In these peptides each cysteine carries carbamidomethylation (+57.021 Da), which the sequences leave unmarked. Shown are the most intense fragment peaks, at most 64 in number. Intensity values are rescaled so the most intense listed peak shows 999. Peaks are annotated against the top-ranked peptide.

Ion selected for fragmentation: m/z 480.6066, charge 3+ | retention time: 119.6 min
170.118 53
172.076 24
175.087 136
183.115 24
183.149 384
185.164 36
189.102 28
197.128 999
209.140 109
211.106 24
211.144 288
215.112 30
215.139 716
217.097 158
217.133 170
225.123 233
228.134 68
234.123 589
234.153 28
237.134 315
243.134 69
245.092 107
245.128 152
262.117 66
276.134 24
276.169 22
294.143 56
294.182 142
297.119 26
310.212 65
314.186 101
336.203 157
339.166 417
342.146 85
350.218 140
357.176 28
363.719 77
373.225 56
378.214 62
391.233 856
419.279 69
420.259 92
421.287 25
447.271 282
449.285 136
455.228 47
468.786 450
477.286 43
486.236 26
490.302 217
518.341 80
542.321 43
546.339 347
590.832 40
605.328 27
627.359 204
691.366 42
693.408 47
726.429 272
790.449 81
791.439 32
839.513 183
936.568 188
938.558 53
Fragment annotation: 294.182 is y2+ +FK; 391.233 is y3+ +P; 490.302 is y4+ +V; 627.359 is y5+ +H; 314.186 is y5++; 726.429 is y6+ +V; 363.719 is y6++; 839.513 is y7+ +L; 420.259 is y7++; 936.568 is y8+ +P; 468.786 is y8++; 542.321 is y9++ +F; 243.134 is b2+ +EL; 357.176 is b3+ +N; 276.169 is y2-H2O+; 373.225 is y3-H2O+; 590.832 is y10-NH3++; 225.123 is b2-H2O+; 339.166 is b3-H2O+; 486.236 is b4-H2O+; 215.139 is a2+; 183.149 is int(PL-CO); 197.128 is int(VP); 209.140 is int(VH-CO); 211.144 is int(PL); 217.133 is int(FP-CO); 228.134 is int(LN); 234.123 is int(NF-CO); 237.134 is int(VH); 245.128 is int(FP); 262.117 is int(NF); 310.212 is int(PLV); 336.203 is int(VHV); 350.218 is int(LVH); 447.271 is int(PLVH); 449.285 is int(LVHV); 546.339 is int(PLVHV)
Sequence: ELNFPLVHVPFK (high, 99%)
Chemical formula: C71H106N16O16; Theoretical neutral mass: 1438.7973 Da; Mass error: +0.5 ppm; Intensity explained: 86%; Protein match: Extra-cytoplasmic solute receptor protein (bug, Q1LBZ3); Location: 175-186; Species: Cupriavidus metallidurans; Precursor neutral mass: 1438.798 Da

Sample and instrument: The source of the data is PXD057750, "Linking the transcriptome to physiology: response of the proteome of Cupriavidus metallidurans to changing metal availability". Sample source (organism): Cupriavidus metallidurans CH34. Peptides were generated by digestion with trypsin. Spectra were recorded on Orbitrap Exploris 480 using HCD fragmentation.